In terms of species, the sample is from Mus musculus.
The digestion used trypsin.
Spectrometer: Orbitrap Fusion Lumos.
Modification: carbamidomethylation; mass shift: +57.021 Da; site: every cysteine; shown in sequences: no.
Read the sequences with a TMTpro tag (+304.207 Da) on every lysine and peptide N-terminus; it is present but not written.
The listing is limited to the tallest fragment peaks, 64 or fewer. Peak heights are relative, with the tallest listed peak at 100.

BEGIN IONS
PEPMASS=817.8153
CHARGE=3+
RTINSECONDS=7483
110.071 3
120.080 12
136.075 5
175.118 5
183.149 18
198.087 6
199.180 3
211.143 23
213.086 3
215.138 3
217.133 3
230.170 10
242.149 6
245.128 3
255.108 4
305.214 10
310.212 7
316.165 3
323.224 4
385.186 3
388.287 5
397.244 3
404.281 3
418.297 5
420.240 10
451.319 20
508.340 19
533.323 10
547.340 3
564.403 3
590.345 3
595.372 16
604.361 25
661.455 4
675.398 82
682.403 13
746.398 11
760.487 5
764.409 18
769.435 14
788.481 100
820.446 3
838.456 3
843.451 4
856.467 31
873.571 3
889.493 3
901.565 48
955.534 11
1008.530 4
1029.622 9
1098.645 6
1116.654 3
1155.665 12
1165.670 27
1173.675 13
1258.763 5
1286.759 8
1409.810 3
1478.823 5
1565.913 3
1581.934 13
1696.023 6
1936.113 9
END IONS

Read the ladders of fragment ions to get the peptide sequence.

The neutral mass calculated from the precursor m/z 817.8153 and charge 3+ is 2450.424 Da.

y ions read from the C-terminal end; the starting point is water plus a proton (19.018):
y1 451.319: +432.301 = K(+304.21)
y2 508.340: +57.021 = G
y3 595.372: +87.032 = S
y4 682.403: +87.031 = S
y5 769.435: +87.032 = S
y6 856.467: +87.032 = S
y7 955.534: +99.067 = V
y9 1165.670: +210.136 = a mass that would fit L/I + P
MH+ exceeds the last y ion by 1285.76, corresponding to unidentified residues

b-ion series, N-terminus onward, starting at 1.007 (a proton):
b1 420.240: +419.233 = D with the terminal +304.21
b2 533.323: +113.083 = L/I
b3 604.361: +71.038 = A
b4 675.398: +71.037 = A
b5 788.481: +113.083 = L/I
b6 901.565: +113.084 = L/I
b7 1029.622: +128.057 = Q
b8 1116.654: +87.032 = S
b9 1173.675: +57.021 = G
b10 1286.759: +113.084 = L/I

These singly charged ions give only part of the sequence: DLAALLQSGL(210.136 Da)VSSSSGK. L stands for leucine or isoleucine, which have the same mass.

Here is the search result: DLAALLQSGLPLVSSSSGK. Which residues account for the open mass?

- PL: calculated 210.137, observed 210.136
The whole peptide comes to 2450.424 Da, against 2450.424 measured.

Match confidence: 99%
What each peak is:
183.149	int(LP-28)
211.143	int(LP)
242.149	int(LQ)
305.214	cleaved tag
310.212	int(PLV)
397.244	int(PLVS)
420.240	b1
451.319	y1
508.340	y2
533.323	b2
595.372	y3
604.361	b3
675.398	b4
682.403	y4
760.487	a5
769.435	y5
788.481	b5
838.456	y6-18
856.467	y6
873.571	a6
901.565	b6
955.534	y7
1029.622	b7
1098.645	b8-18
1116.654	b8
1155.665	b9-18
1165.670	y9
1173.675	b9
1258.763	a10
1286.759	b10